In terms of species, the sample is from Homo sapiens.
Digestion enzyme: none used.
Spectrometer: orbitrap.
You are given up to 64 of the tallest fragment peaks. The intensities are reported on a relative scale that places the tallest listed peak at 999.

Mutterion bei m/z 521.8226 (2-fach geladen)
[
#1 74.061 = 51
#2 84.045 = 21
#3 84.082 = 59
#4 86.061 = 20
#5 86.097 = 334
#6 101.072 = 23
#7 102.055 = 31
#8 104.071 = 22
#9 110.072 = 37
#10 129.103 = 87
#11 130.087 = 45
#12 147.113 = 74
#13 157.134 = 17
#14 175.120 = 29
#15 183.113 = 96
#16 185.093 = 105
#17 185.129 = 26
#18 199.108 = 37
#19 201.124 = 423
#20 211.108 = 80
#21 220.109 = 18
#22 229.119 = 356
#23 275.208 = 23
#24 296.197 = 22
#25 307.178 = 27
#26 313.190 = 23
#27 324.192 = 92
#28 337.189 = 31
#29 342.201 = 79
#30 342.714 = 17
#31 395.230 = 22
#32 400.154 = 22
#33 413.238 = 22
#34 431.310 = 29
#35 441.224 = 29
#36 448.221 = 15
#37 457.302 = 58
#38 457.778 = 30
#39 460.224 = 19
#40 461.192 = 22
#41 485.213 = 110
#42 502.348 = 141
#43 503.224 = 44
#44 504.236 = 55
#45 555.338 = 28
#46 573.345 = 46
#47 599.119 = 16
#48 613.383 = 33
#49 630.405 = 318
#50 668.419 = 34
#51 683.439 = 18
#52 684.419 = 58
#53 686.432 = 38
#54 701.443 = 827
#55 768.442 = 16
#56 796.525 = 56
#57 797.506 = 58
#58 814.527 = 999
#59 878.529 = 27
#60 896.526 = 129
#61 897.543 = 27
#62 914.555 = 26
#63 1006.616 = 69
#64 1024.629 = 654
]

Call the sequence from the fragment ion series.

With a charge of 2+, the precursor at m/z 521.8226 amounts to 1041.631 Da as a neutral molecule.

y ladder, starting at 19.018 for water plus a proton, read from the C-terminus:
y1 147.113: +128.095 = K
y2 275.208: +128.095 = K
y3 431.310: +156.102 = R
y4 502.348: +71.038 = A
y5 630.405: +128.057 = Q
y6 701.443: +71.038 = A
y7 814.527: +113.084 = L/I
Spacing between the final y ion and MH+: 228.11 = a gap that could be D + L/I, or E + V, or M + P

b ladder, read from the N-terminal end, beginning with a proton (1.007):
b2 229.119: +228.112 = a gap that could be D + L/I, or E + V, or M + P
b3 342.201: +113.082 = L/I
b4 413.238: +71.037 = A
b(n) 768.442: +355.204 = an open gap
b(n) 896.526: +128.084 = K
From: last b ion; to: whole peptide (MH+ - H2O); difference: 128.10 = K

The steps fix {228.112}LAQARKK, where a mass stands for residues that they leave open. L stands for leucine or isoleucine, which have the same mass.

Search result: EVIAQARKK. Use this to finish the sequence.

The gap of 228.112 is EV, calculated 228.111.
Total: 1041.629 Da calculated, 1041.631 Da from the precursor.

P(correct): 99%
Fragment assignments: 814.527 is y7, 701.443 is y6, 201.124 is a2, 229.119 is b2, 86.097 is imm L/I, 630.405 is y5, 502.348 is y4, 896.526 is b8, 324.192 is b3-H2O, 129.103 is y1-H2O, 211.108 is b2-H2O, 342.201 is b3, 147.113 is y1, 84.082 is imm K-NH3, 457.302 is y8²⁺, 684.419 is y6-NH3, 797.506 is y7-NH3, 130.087 is y1-NH3, 613.383 is y5-NH3, 102.055 is a1, 431.310 is y3, 878.529 is b8-H2O, 185.129 is internal IA, 313.190 is internal IAQ, 101.072 is imm Q, 275.208 is y2, 395.230 is b4-H2O, 413.238 is b4, 84.045 is imm E-H2O, 342.714 is y6-NH3²⁺, 157.134 is internal IA-CO, 768.442 is b7